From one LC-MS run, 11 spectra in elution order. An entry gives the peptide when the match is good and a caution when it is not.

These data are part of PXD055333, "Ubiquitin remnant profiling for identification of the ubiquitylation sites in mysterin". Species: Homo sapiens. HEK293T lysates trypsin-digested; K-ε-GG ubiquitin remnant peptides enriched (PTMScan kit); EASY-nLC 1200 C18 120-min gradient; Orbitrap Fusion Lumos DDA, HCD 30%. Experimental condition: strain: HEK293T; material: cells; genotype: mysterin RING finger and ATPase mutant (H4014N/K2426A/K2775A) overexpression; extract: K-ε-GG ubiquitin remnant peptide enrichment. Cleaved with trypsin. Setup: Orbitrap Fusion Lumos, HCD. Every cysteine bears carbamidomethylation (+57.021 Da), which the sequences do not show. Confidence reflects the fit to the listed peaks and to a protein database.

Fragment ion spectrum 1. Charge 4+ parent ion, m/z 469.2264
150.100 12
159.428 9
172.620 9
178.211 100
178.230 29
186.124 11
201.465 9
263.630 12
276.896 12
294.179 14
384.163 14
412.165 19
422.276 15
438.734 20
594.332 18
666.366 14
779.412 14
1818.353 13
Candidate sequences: {"EYHPDK(gg)NPNAGDKFK": "90%"}
Precursor mass error: +0.5 ppm | Explained intensity: 29% | Backbone bonds with an ion: 5 of 14 | Organism: Homo sapiens
Fragment assignments: 294.179 is y2, 412.165 is b3-H2O, 422.276 is y3, 438.734 is y8(2+), 594.332 is y5, 779.412 is y7

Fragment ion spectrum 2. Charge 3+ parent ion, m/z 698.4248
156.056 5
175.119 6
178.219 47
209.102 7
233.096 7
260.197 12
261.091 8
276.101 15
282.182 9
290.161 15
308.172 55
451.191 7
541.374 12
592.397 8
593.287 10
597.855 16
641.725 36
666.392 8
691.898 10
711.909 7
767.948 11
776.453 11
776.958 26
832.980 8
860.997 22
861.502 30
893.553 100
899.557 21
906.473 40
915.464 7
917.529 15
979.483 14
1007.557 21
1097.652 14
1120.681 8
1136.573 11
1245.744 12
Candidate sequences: {"VAHPIRPKPPSATSIPAILK": "90%"}
Precursor mass error: +0.2 ppm | Explained intensity: 62% | Backbone bonds with an ion: 7 of 19 | Organism: Homo sapiens
Fragment assignments: 209.102 is internal AH, 260.197 is y2, 282.182 is internal IPA, 290.161 is b3-H2O, 308.172 is b3, 541.374 is y5, 592.397 is internal PIRPK, 597.855 is y12(2+), 641.725 is y18(3+), 711.909 is b14-NH3(2+), 767.948 is b15-H2O(2+), 776.958 is b15(2+), 860.997 is b17(2+), 861.502 is b17(2+) M+1, 893.553 is y17(2+), 899.557 is b8, 917.529 is b18(2+), 1097.652 is y11

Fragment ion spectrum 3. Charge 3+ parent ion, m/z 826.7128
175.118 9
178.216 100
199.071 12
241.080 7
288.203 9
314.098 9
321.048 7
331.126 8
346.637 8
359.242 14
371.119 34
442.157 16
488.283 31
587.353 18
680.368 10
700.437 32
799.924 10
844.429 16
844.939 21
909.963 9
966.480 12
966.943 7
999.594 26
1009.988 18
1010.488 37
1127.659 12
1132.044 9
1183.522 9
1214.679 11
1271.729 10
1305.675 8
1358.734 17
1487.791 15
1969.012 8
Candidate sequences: {"ESDGASDEAEESGSQGK(gg)LVEALR": "99%"}
Precursor mass error: +0.5 ppm | Explained intensity: 65% | Backbone bonds with an ion: 15 of 22 | Organism: Homo sapiens
Fragment assignments: 175.118 is y1, 199.071 is b2-H2O, 288.203 is y2, 314.098 is b3-H2O, 331.126 is internal SDGA, 359.242 is y3, 371.119 is b4-H2O, 442.157 is b5-H2O, 488.283 is y4, 587.353 is y5, 700.437 is y6, 799.924 is y14-H2O(2+), 844.429 is y15(2+), 966.480 is y17(2+), 999.594 is y8, 1009.988 is y18(2+), 1010.488 is y18(2+) M+1, 1127.659 is y9, 1214.679 is y10, 1271.729 is y11, 1358.734 is y12, 1487.791 is y13

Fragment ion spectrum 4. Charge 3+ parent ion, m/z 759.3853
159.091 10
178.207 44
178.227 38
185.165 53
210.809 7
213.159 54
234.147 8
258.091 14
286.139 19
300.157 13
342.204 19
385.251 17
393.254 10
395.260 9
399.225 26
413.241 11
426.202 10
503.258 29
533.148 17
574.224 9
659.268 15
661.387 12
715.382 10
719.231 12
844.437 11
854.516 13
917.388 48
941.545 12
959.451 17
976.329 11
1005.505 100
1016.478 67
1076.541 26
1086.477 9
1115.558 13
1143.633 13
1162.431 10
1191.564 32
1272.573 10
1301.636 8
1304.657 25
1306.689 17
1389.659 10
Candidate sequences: {"VLEDDPEATYTTSGGK(gg)IPIR": "90%"}
Precursor mass error: +0.4 ppm | Explained intensity: 25% | Backbone bonds with an ion: 7 of 19 | Organism: Homo sapiens
Fragment assignments: 185.165 is a2, 213.159 is b2, 342.204 is b3, 385.251 is y3, 844.437 is y15-NH3(2+), 854.516 is y7, 941.545 is y8, 959.451 is y17-NH3(2+), 1143.633 is y10, 1306.689 is y11

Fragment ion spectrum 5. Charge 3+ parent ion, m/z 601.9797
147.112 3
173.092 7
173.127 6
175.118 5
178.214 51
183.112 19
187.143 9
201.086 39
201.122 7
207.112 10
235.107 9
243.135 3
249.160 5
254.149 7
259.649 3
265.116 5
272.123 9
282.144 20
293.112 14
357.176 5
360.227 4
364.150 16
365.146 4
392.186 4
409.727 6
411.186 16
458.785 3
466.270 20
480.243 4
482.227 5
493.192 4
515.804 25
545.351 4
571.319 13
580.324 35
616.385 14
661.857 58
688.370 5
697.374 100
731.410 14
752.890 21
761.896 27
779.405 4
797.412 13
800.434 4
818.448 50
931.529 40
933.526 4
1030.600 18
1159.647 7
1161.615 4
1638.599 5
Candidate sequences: {"(pyro)-QVAEAYEVLSDAKK(gg)R": "50%", "(pyro)-QVAEAYEVLSDAK(gg)KR": "45%"}
Positional isomers that this scan does not fully resolve.
Fragment assignments for the first candidate: 173.092 is internal AE-CO, 173.127 is internal LS-CO, 175.118 is y1, 183.112 is a2, 201.086 is internal AE, 201.122 is internal LS, 207.112 is internal AY-CO, 235.107 is internal AY, 254.149 is a3, 265.116 is b3-NH3, 272.123 is internal AEA, 282.144 is b3, 293.112 is internal YE, 364.150 is internal EAY, 409.727 is y6(2+), 411.186 is b4, 466.270 is y7(2+), 482.227 is b5, 493.192 is internal EAYE, 515.804 is y8(2+), 545.351 is y3, 571.319 is y9-H2O(2+), 580.324 is y9(2+), 616.385 is y4, 661.857 is y10(2+), 688.370 is y11-H2O(2+), 697.374 is y11(2+), 731.410 is y5, 752.890 is y12-H2O(2+), 761.896 is y12(2+), 797.412 is y13(2+), 800.434 is y6-H2O, 818.448 is y6, 931.529 is y7, 1030.600 is y8, 1159.647 is y9

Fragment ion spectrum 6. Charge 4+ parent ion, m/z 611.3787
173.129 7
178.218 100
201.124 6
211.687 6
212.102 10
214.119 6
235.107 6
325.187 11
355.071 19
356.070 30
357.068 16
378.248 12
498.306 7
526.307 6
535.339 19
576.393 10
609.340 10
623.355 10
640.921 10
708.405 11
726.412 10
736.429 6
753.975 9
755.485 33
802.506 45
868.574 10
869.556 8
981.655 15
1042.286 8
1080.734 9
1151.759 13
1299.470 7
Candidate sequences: {"VPLAESK(gg)LLPAKRGLLEKPLR": "45%", "VPLAESKLLPAK(gg)RGLLEKPLR": "15%"}
Positional isomers that this scan does not fully resolve.
Fragment assignments for the first candidate: 378.248 is y6(2+), 640.921 is y11(2+), 755.485 is y6, 868.574 is y7

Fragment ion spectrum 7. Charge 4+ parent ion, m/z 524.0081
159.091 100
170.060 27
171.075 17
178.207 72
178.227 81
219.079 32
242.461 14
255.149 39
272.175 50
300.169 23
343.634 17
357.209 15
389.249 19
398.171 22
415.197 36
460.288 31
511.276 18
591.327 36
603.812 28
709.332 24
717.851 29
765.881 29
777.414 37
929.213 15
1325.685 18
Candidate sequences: {"WLDMLNNWDKWMAK(gg)K": "98%"}
Precursor mass error: +0.5 ppm | Explained intensity: 53% | Backbone bonds with an ion: 8 of 14 | Organism: Homo sapiens
Fragment assignments: 159.091 is imm. W, 272.175 is a2, 300.169 is b2, 389.249 is y2, 415.197 is b3, 460.288 is y3, 591.327 is y4, 603.812 is y8(2+), 709.332 is y10-NH3(2+), 717.851 is y10(2+), 765.881 is y11-NH3(2+), 777.414 is y5

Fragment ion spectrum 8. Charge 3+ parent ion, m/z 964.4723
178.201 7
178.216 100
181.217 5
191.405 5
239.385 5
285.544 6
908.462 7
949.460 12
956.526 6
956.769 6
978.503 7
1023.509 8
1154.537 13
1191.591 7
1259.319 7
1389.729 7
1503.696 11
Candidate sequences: {"(pyro)-QAGVYHPNVK(gg)VVSNFMDFDETGVLK": "90%"}
Precursor mass error: -0.3 ppm | Explained intensity: 25% | Backbone bonds with an ion: 6 of 24 | Organism: Homo sapiens
Fragment assignments: 908.462 is y8, 949.460 is b9, 1023.509 is y9, 1154.537 is y10, 1191.591 is b10, 1389.729 is b12

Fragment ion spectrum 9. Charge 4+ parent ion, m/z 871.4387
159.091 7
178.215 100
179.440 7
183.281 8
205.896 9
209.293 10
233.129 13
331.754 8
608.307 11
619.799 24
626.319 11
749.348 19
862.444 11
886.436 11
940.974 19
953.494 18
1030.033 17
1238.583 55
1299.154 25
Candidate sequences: {"GPATAEVPYPDDLVGFK(gg)LFLPEGPCDHTVVK": "60%"}
Fragment assignments: 608.307 is b7-H2O, 619.799 is y11(2+), 626.319 is b7, 886.436 is b9, 1238.583 is y11, 1299.154 is y22(2+)

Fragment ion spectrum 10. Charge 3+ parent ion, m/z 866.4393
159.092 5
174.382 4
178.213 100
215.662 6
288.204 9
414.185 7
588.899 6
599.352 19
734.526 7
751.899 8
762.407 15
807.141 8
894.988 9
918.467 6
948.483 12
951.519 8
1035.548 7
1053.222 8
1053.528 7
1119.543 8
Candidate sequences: {"EKLDQLK(gg)QEFEFWYPVDLR": "35%", "EK(gg)LDQLKQEFEFWYPVDLR": "20%"}
Positional isomers that this scan does not fully resolve.
Fragment assignments for the first candidate: 159.092 is imm. W, 288.204 is y2, 599.352 is y5, 762.407 is y6, 918.467 is b13(2+), 948.483 is y7, 951.519 is b7-H2O

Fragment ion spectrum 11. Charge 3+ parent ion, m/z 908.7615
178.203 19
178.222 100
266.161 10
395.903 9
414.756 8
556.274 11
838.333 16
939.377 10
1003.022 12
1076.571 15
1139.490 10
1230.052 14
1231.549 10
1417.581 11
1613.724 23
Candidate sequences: {"HKPFVSHFMPVMFSLTWDMACR": "90%"}
Precursor mass error: -0.2 ppm | Explained intensity: 38% | Backbone bonds with an ion: 6 of 21 | Organism: Homo sapiens
Fragment assignments: 266.161 is b2, 556.274 is b9(2+), 838.333 is y6, 939.377 is y7, 1139.490 is y9, 1230.052 is y20(2+), 1417.581 is y11, 1613.724 is y13